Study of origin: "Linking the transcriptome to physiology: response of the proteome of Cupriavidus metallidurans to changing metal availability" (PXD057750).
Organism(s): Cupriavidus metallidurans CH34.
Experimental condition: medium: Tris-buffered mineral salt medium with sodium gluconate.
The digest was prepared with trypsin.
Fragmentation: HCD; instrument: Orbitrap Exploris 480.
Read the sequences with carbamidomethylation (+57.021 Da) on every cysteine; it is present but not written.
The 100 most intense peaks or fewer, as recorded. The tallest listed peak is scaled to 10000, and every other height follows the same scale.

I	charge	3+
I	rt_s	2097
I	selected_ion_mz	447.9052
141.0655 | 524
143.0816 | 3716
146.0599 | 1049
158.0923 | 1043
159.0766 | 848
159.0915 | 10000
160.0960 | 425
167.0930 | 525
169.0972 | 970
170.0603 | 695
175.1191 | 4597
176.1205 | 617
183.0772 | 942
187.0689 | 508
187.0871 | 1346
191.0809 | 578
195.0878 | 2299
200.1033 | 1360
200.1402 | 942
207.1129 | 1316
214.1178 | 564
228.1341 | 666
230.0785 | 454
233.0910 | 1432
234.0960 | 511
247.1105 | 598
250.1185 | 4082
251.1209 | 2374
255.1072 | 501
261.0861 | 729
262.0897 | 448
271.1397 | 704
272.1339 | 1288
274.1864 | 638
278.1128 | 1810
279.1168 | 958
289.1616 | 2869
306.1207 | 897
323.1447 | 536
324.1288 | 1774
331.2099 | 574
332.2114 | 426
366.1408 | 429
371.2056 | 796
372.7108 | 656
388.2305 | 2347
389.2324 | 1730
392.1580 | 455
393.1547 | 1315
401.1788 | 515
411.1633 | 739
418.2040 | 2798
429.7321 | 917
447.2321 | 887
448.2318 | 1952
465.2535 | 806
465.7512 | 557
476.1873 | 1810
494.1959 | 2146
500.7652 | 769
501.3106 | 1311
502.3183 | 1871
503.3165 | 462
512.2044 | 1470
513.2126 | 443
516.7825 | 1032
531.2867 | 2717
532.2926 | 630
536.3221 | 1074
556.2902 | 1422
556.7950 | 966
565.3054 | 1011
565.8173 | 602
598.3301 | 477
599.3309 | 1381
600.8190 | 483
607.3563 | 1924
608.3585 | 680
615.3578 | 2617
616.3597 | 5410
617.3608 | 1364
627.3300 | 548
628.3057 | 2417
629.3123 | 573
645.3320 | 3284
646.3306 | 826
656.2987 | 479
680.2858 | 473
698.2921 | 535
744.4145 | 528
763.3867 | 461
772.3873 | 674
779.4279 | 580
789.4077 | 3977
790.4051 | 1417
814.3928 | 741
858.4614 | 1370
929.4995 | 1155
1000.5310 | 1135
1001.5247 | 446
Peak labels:
143.0816,b(2)
158.0923,y(1)-NH3
175.1191,y(1)
176.1205,y(1) iso1
214.1178,b(3)
372.7108,y(6)²⁺
429.7321,y(8)²⁺
465.2535,y(9)²⁺
465.7512,y(9)²⁺ iso1
500.7652,y(10)²⁺
536.3221,y(4)
556.2902,y(11)-NH3²⁺
556.7950,y(11)-NH3²⁺ iso1
607.3563,y(5)
608.3585,y(5) iso1
744.4145,y(6)
858.4614,y(8)
929.4995,y(9)
1000.5310,y(10)
Peptide call: AAAQAAGGHATLFR, very strong
Modifications: none | Bond coverage: 9 of 13 | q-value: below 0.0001 | Protein: Glycolate oxidase FAD binding subunit (glcE, Q1LJ75) | Residues: 312-325 | Protein's organism: Cupriavidus metallidurans | Measured neutral mass: 1340.694 Da
Probably mixed in: HGESTWNLENR, charge 3, m/z 448.21; its peaks: b(2) 195.0878, y(2) 289.1616, b(3) 324.1288, b(4) 411.1633, y(3) 418.2040, y(4) 531.2867, y(5) 645.3320, b(6) 698.2921